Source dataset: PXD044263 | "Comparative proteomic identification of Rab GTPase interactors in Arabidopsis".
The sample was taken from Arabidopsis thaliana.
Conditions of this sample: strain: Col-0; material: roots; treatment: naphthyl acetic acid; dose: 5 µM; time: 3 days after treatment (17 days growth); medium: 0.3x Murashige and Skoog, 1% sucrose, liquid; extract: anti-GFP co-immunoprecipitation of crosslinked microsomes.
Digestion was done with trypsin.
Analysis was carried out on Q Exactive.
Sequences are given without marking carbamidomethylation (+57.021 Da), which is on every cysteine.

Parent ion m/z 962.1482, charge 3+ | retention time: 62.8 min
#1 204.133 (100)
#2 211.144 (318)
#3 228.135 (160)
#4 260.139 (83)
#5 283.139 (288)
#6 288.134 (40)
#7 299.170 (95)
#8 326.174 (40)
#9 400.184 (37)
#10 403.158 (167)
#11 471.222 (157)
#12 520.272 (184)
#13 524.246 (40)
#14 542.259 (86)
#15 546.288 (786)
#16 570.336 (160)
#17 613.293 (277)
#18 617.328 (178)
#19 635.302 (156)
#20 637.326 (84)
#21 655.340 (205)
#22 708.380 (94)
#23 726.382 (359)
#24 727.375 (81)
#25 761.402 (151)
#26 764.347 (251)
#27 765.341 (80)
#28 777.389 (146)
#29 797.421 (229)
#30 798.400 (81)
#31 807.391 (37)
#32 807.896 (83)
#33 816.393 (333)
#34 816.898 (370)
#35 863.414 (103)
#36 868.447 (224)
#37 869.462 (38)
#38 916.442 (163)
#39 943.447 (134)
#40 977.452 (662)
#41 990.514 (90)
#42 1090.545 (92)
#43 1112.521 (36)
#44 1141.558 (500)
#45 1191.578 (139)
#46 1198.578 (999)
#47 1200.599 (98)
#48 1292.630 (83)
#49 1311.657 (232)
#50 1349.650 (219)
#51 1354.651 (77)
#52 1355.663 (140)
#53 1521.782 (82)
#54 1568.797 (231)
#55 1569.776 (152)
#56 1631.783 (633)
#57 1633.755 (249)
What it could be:
1. ALAAQEAAAANSAIPGQGTTINVEDTSGAGK, very high, 99%
Mass error: +0.6 ppm; Bond coverage: 15 of 30; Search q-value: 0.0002; Protein: Ras-related protein RABA2d (RABA2D, Q9FIF9); Organism: Arabidopsis thaliana; Measured neutral mass: 2883.423 Da; Residues the ladder does not order: A1-A7, N11-I14, P15-Q17, T26-A29, G30-K31
Peaks accounted for: {"204.133": "y2", "520.272": "y6", "635.302": "y7", "764.347": "y8", "863.414": "y9", "977.452": "y10", "1090.545": "y11", "1191.578": "y12", "1292.630": "y13", "1349.650": "y14", "1631.783": "y17", "816.393": "y17^2", "655.340": "b7", "726.382": "b8", "797.421": "b9", "868.447": "b10", "807.391": "y17-H2O^2", "807.896": "y17-NH3^2", "943.447": "y20-NH3^2", "637.326": "b7-H2O", "708.380": "b8-H2O", "283.139": "internal PGQ", "400.184": "internal AAQE", "542.259": "internal PGQGTT", "816.898": "y17^2 13C"}